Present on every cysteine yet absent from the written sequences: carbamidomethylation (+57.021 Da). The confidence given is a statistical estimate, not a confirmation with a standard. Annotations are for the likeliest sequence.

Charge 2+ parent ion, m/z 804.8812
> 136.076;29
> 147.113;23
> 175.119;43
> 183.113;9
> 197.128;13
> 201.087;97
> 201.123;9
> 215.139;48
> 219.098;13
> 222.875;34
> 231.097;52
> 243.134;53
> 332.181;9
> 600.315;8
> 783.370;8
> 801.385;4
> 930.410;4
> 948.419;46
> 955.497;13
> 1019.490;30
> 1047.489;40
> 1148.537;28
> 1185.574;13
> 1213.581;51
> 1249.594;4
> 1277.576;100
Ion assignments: internal-TV-18 at 183.113; y2-18 at 201.087; internal-TV at 201.123; internal-EI-28 at 215.139; y2 at 219.098; internal-TE at 231.097; internal-EI at 243.134; y3 at 332.181; b6 at 600.315; b9-18 at 783.370; b9 at 801.385; b10-18 at 930.410; b10 at 948.419; a11 at 1019.490; b11 at 1047.489; b12 at 1148.537; b13-64 at 1213.581; b13 at 1277.576
ID: EGGRTVGSGM(+15.99)VTEIEA (good)
Modified residues: oxidation on M10; Chemical formula: C64H109N19O27S; Calculated monoisotopic mass: 1607.7461 Da; Precursor mass error: +1.1 ppm; Share of listed intensity explained: 78%; Bonds covered: 7 of 15; Order not shown by the fragments: E1-V6, G7-G9, E15-A16

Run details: Protease: trypsin. Data acquired on Q Exactive.